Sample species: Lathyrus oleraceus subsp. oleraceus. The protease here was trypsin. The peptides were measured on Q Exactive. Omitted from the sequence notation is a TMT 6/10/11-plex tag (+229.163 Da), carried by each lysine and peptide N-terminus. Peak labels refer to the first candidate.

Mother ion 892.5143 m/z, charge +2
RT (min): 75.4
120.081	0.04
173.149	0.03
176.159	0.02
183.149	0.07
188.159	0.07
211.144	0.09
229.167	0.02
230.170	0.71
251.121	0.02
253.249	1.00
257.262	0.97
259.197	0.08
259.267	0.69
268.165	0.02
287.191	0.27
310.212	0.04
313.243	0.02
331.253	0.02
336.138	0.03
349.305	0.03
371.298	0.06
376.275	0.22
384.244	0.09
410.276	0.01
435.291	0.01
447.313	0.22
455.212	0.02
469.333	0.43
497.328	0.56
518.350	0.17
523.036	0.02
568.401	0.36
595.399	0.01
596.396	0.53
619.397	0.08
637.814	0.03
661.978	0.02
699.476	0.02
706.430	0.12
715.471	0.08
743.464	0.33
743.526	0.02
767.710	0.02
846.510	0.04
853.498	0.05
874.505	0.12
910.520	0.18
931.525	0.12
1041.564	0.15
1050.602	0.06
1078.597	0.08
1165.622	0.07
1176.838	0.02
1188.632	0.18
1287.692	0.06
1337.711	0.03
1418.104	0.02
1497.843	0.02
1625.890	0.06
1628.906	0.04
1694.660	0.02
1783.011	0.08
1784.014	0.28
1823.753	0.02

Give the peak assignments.
376.275 y1 +K, 447.313 y2 +A, 518.350 y3 +A, 619.397 y4 +T, 706.430 y5 +S, 853.498 y6 +F, 910.520 y7 +G, 1041.564 y8 +M, 1188.632 y9 +F, 1287.692 y10 +V, 1497.843 y12 +PL, 287.191 b1 +G, 384.244 b2 +P, 497.328 b3 +L, 596.396 b4 +V, 743.464 b5 +F, 874.505 b6 +M, 931.525 b7 +G, 1078.597 b8 +F, 1165.622 b9 +S, 1337.711 b11 +TA, 259.197 a1, 469.333 a3, 568.401 a4, 715.471 a5, 846.510 a6, 1050.602 a8, 1784.014 precursor, 183.149 int PL-28, 211.144 int PL, 310.212 int PLV, 336.138 int FMG, 120.081 immonium F, 230.170 whole tag

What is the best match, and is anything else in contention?
GPLVFMGFSTAAK
Confidence in the match: 0.99
Other candidates: nothing close